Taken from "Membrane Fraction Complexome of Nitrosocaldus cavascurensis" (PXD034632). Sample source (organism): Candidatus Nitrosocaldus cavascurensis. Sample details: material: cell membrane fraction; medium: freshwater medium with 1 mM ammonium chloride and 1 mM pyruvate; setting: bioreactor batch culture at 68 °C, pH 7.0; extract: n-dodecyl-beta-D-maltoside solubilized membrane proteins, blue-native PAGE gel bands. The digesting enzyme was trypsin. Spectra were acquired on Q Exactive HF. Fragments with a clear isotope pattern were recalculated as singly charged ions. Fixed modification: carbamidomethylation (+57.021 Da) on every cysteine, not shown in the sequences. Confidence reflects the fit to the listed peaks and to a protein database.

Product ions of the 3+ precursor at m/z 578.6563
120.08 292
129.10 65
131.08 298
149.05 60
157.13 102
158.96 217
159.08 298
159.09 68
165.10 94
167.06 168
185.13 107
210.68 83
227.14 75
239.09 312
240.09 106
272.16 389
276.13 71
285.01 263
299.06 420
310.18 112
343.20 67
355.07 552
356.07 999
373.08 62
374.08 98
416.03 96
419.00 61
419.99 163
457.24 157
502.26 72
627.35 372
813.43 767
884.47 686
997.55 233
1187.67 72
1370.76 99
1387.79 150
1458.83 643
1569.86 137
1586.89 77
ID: unassigned